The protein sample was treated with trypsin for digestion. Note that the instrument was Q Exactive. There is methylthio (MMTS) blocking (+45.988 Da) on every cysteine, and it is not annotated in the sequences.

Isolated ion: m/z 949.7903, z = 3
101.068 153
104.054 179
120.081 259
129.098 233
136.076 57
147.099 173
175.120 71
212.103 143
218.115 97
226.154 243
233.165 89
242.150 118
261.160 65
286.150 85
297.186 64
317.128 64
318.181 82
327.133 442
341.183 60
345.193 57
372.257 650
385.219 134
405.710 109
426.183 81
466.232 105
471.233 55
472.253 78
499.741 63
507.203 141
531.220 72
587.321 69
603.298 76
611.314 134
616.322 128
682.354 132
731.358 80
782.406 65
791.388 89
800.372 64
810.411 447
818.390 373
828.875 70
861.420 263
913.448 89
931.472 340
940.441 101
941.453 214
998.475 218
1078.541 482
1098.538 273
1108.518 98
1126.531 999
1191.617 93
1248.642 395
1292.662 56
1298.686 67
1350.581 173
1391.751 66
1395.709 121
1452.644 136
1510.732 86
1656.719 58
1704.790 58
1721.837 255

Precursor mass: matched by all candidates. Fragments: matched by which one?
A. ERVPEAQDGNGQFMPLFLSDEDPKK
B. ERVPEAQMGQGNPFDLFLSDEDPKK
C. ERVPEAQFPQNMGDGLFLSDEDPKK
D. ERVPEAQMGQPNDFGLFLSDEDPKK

D; ERVPEAQMGQPNDFGLFLSDEDPKK. Matching b and y ions: 16 for A, 23 for B, 18 for C and 28 for D.

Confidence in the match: 99%
Fragment ions: 104.05 Imm-M | 120.08 Imm-F | 212.10 int PN | 226.15 int PK | 233.17 int LF-CO | 261.16 int LF | 286.15 b2 | 317.13 int QMG | 318.18 int FGL | 327.13 int PND | 341.18 int DPK | 372.26 y3 | 385.22 b3 | 405.71 b7^2+ | 466.23 y8^2+ | 471.23 b8^2+ | 499.74 b9^2+ | 531.22 int PNDFG | 587.32 y10-H2O^2+ | 603.30 b11-H2O^2+ | 611.31 b5 | 616.32 y5 | 682.35 b6 | 731.36 y6 | 800.37 b14^2+ | 810.41 b7 | 818.39 y7 | 828.88 b15^2+ | 861.42 y15^2+ | 913.45 y8-H2O | 931.47 y8 | 941.45 b8 | 998.48 b9 | 1078.54 y9 | 1098.54 a10 | 1108.52 b10-H2O | 1126.53 b10 | 1191.62 y10 | 1248.64 y11 | 1395.71 y12 | 1452.64 b13 | 1510.73 y13 | 1656.72 b15 | 1704.79 y15-NH3 | 1721.84 y15